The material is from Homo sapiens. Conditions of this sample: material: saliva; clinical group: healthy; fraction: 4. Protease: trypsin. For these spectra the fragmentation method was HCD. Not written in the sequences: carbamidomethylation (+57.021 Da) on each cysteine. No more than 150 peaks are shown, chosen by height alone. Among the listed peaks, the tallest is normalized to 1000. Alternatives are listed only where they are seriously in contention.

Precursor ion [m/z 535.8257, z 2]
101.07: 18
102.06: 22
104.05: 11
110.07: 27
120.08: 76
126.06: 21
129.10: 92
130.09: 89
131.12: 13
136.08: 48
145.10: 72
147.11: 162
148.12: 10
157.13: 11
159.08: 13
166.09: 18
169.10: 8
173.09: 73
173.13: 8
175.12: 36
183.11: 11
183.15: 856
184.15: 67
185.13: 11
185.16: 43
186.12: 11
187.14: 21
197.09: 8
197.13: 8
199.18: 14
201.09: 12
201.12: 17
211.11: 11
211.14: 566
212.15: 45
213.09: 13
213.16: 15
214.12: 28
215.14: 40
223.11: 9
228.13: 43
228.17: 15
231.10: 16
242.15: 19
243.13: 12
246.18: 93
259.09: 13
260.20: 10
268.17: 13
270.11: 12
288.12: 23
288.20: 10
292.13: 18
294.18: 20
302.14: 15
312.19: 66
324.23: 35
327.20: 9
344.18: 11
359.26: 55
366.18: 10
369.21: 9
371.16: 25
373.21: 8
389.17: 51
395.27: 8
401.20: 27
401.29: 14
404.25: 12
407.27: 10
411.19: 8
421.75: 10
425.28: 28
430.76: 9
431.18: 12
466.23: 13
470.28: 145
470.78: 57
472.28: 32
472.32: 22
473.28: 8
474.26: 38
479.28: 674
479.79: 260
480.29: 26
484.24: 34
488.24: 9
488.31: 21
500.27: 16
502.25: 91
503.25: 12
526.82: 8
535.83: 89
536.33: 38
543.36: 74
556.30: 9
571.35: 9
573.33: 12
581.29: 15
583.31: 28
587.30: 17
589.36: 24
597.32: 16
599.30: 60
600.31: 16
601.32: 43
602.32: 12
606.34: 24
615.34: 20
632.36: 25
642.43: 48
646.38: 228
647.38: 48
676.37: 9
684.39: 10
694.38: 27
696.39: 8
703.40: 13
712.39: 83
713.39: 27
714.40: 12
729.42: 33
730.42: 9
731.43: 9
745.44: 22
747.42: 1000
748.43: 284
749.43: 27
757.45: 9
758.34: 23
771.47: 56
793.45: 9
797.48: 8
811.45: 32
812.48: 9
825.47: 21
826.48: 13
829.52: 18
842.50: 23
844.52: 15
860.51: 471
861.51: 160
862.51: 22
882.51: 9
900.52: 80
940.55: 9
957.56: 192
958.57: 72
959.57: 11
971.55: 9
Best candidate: LPITGTEIVK
Posterior probability: 99%
Mods: none | Share of listed intensity explained: 79% | Observed mass: 1069.637 Da
Peak annotations: 747.42 is y7, 183.15 is a2, 479.28 is y9++, 211.14 is b2, 860.51 is y8, 748.43 is y7 iso1, 479.79 is y9++ iso1, 646.38 is y6, 957.56 is y9, 147.11 is y1, 861.51 is y8 iso1, 470.28 is y9-H2O++, 246.18 is y2, 129.10 is y1-H2O, 130.09 is y1-NH3, 535.83 is parent++, 712.39 is b7, 958.57 is y9 iso1, 184.15 is a2 iso1, 312.19 is internal PIT, 599.30 is internal PITGTE, 470.78 is y9-H2O++ iso1, 359.26 is y3, 389.17 is internal TGTE, 647.38 is y6 iso1, 212.15 is b2 iso1, 185.16 is internal IV-CO, 215.14 is internal IT, 536.33 is parent++ iso1, 324.23 is b3, 729.42 is y7-H2O, 425.28 is b4, 749.43 is y7 iso2, 713.39 is b7 iso1, 694.38 is b7-H2O, 401.20 is internal GTEI, 480.29 is y9++ iso2, 589.36 is y5, 842.50 is y8-H2O, 288.12 is internal GTE, 862.51 is y8 iso2, 102.06 is immonium E, 825.47 is b8, 488.31 is y4, 187.14 is internal IT-CO, 294.18 is internal PIT-H2O, 231.10 is internal TE, 600.31 is internal PITGTE iso1, 213.16 is internal IV, 228.17 is y2-H2O, 159.08 is internal TG, 826.48 is b8 iso1, 213.09 is internal TE-H2O, 243.13 is internal EI, 270.11 is internal GTE-H2O, 714.40 is b7 iso2, 959.57 is y9 iso2, 344.18 is internal TEI, 148.12 is y1 iso1, 421.75 is y8-H2O++, 407.27 is b4-H2O, 684.39 is a7, 430.76 is y8++, 730.42 is y7-H2O iso1, 369.21 is internal PITG, 571.35 is y5-H2O, 797.48 is a8, 526.82 is parent-H2O++, 197.13 is internal IT-H2O, 373.21 is internal ITGT